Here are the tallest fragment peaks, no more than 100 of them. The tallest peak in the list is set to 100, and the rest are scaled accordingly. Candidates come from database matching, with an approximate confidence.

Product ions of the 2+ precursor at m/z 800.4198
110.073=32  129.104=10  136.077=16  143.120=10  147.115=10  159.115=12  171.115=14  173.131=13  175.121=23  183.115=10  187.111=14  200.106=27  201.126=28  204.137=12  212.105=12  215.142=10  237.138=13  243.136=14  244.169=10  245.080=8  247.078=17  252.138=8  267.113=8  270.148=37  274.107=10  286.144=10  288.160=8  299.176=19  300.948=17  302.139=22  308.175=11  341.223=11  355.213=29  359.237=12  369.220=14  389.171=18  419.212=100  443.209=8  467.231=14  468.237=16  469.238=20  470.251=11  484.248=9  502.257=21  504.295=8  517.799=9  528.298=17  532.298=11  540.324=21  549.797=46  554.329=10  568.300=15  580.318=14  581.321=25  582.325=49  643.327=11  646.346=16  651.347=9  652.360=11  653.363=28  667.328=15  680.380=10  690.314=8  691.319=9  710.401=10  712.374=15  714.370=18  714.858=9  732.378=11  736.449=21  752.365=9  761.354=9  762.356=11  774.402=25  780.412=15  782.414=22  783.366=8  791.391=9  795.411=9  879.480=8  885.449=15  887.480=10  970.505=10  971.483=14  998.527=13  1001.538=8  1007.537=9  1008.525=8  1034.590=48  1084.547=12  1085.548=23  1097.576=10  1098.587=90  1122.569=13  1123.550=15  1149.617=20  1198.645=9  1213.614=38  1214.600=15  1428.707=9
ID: LSSVDPNLQNIPM[Oxidation]R
Match confidence: high
Modified residues: oxidation on M13
Formula: C67H114N20O23S
Theoretical neutral mass: 1598.8086 Da
Backbone bonds with an ion: 11 of 13
Precursor neutral mass: 1598.825 Da
Peak labels:
173.131,a2
175.121,y1
183.115,b2-H2O
201.126,b2
270.148,b3-H2O
288.160,b3
302.139,internal SVD
355.213,y3-CH4SO
369.220,b4-H2O
389.171,internal SSVD
419.212,y3
484.248,b5-H2O
502.257,b5
517.799,y9-CH4SO 2+
532.298,y4
549.797,y9 2+
646.346,y5
680.380,internal PNLQNI
710.401,y6-CH4SO
774.402,y6
887.480,y7
1001.538,y8
1034.590,y9-CH4SO
1098.587,y9
1149.617,y10-CH4SO
1213.614,y10

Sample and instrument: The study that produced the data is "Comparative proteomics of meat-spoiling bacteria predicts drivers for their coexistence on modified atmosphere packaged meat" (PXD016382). The digesting enzyme was trypsin. Instrument = Q Exactive HF-X; fragmentation = HCD.